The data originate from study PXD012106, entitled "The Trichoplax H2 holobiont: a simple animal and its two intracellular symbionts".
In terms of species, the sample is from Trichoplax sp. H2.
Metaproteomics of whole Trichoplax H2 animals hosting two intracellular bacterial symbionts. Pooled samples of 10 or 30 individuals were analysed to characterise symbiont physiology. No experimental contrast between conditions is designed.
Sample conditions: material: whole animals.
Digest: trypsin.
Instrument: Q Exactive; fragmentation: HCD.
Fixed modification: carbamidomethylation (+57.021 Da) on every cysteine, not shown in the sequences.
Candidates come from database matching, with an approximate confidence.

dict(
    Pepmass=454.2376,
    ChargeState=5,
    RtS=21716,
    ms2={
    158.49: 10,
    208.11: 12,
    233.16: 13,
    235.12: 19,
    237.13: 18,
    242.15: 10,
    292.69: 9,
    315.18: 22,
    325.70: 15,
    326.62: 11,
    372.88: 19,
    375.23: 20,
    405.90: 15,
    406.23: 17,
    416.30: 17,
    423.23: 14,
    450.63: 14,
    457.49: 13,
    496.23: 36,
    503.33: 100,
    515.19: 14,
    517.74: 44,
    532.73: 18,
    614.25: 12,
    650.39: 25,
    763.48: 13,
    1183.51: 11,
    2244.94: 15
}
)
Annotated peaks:
  416.30 y3
  503.33 y4
  650.39 y5
  325.70 y5(2+)
  763.48 y6
  372.88 y9(3+)
  405.90 y10(3+)
  423.23 b4-H2O
  517.74 b9-H2O(2+)
  450.63 prec-H2O(5+)
  235.12 int PH
  237.13 int VH
  242.15 int LQ
  406.23 y10(3+)+i
Possible sequences:
* QALQPHFDDVHTDIFSLRK	good, 90%
PTMs: none | Chemical formula: C102H155N29O30 | Theoretical neutral mass: 2266.1495 Da | Intensity explained: 61% | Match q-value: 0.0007 | From protein: Glutathione transferase (TRIADDRAFT_59202, B3S555) | Precursor neutral mass: 2266.152 Da